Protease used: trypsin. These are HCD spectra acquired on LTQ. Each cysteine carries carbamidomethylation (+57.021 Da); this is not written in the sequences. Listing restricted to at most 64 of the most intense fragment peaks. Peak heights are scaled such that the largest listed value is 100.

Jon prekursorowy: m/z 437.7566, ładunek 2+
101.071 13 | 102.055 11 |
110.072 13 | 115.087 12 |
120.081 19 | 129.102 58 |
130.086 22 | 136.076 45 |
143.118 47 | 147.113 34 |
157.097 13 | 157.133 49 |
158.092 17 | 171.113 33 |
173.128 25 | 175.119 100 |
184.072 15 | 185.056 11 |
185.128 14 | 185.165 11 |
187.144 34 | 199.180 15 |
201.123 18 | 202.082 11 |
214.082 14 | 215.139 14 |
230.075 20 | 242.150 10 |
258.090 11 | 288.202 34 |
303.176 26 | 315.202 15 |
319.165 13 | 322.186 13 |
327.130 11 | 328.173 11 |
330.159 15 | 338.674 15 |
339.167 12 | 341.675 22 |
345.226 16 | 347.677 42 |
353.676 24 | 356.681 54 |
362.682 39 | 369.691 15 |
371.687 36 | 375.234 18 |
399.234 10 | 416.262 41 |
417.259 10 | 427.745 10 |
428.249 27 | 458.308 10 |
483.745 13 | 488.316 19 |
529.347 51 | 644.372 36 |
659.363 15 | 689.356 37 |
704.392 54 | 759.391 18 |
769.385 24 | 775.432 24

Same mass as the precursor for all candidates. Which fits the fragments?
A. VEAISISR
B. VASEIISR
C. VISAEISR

Candidate B, VASEIISR.

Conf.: highly likely
Fragment matches: Imm-E 102.055 | a2 143.118 | y1-NH3 158.092 | b2 171.113 | y1 175.119 | y3 375.234 | y4 488.316 | y6 704.392 | y7 775.432